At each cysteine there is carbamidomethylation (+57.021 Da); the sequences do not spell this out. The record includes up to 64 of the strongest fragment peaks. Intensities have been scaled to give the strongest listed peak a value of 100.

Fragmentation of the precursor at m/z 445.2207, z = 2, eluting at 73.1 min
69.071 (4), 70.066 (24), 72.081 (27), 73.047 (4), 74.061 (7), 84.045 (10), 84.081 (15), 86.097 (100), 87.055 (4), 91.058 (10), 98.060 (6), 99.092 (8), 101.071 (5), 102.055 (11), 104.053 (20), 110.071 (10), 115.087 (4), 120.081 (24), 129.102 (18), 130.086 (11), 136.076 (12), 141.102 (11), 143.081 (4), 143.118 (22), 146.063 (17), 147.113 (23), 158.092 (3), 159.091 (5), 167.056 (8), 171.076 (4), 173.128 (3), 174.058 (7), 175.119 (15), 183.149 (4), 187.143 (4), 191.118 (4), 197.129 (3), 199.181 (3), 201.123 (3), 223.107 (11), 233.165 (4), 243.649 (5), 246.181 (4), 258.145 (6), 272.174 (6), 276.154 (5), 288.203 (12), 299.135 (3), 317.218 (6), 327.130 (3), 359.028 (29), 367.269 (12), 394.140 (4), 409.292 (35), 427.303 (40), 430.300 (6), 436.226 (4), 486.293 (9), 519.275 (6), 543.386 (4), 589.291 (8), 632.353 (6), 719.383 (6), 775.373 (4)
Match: [Acetyl]-METPLEK 0.99
Elemental formula: C38H64N8O14S; Monoisotopic mass: 888.4263 Da; Mass error: +0.6 ppm; Share of listed intensity explained: 40%; Backbone bonds with an ion: 4 of 6; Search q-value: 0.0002; Organism: Mus musculus; Precursor neutral mass: 888.427 Da; Order not shown by the fragments: E2-T3, P4-L5
Peaks accounted for:
imm(L/I)	86.097
imm(P)	70.066
y1	147.113
imm(M)	104.053
y1-H2O	129.102
a1	146.063
imm(K-NH3)	84.081
y1-NH3	130.086
imm(E)	102.055
imm(E-H2O)	84.045
y4	486.293
imm(T)	74.061
b1	174.058
y2-H2O	258.145
y2	276.154
y4++	243.649

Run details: The sample was taken from Mus musculus. Protease for the digest: trypsin. Fragmentation by HCD; spectra measured on Q Exactive Plus.